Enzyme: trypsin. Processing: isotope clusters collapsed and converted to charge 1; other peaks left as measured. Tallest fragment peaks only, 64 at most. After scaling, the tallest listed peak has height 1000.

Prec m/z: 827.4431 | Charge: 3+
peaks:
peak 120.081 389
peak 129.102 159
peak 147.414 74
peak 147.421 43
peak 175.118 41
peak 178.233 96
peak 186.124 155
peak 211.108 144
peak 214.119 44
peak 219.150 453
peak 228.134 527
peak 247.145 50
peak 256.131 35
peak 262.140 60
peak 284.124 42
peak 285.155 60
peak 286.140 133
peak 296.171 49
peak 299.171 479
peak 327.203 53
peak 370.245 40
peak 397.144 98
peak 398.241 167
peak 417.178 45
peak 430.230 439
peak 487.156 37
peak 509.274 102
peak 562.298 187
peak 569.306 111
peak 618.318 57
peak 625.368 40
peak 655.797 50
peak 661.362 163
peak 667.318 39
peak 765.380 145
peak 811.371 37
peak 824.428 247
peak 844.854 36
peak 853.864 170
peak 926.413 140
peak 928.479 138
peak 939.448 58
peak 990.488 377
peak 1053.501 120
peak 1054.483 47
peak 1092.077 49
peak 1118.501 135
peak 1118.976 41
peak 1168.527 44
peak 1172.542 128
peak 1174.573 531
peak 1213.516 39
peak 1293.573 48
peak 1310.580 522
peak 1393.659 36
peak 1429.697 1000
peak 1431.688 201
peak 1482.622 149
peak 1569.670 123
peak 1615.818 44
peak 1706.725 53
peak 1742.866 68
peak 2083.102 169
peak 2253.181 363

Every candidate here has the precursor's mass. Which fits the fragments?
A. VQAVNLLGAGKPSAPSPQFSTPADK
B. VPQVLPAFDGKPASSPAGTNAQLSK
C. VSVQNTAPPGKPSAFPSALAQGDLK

Candidate A. Series b and y, matched ions: 14 for A, 0 for B and 0 for C.

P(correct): 99%
Peak labels:
1429.70 → y14
1174.57 → y11
228.13 → b2
299.17 → b3
430.23 → y4
120.08 → immonium F
990.49 → y9
2253.18 → y23
2083.10 → y21
398.24 → b4
129.10 → y1-H2O
186.12 → int. GK
765.38 → y7
211.11 → b2-NH3
928.48 → y19(2+)
286.14 → int. STP
1742.87 → y18
262.14 → y2
285.16 → int. AVN
327.20 → int. VNL
214.12 → int. VN
284.12 → int. PAD
625.37 → b6
370.25 → a4
256.13 → int. PSA